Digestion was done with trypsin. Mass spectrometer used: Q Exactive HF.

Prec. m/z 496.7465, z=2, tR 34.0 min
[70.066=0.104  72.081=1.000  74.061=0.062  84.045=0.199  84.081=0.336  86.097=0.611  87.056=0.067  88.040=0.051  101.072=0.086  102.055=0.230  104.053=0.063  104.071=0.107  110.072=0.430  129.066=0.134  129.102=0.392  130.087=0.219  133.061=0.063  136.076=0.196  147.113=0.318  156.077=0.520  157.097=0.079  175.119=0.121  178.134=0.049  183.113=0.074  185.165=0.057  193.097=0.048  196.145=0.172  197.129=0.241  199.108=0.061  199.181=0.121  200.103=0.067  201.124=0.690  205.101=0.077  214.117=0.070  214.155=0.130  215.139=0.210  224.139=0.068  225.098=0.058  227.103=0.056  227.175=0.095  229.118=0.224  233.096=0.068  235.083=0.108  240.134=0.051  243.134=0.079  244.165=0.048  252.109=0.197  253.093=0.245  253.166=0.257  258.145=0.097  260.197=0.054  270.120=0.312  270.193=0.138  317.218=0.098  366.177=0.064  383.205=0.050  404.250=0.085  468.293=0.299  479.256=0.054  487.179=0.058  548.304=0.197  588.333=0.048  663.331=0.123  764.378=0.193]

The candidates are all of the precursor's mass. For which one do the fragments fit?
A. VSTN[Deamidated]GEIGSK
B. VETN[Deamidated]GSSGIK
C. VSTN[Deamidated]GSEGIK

Pick B, VETN[Deamidated]GSSGIK. Matched b and y ions per candidate: 2 for A, 8 for B and 3 for C.

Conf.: very strong
What each peak is: 72.081 (imm V), 74.061 (imm T), 84.045 (imm E-H2O), 84.081 (imm K-NH3), 86.097 (imm L/I), 102.055 (imm E), 129.102 (y1-H2O), 130.087 (y1-NH3), 147.113 (y1), 201.124 (a2), 229.118 (b2), 240.134 (internal SGI-H2O), 258.145 (internal SGI), 260.197 (y2), 317.218 (y3), 404.250 (y4), 548.304 (y6), 663.331 (y7), 764.378 (y8)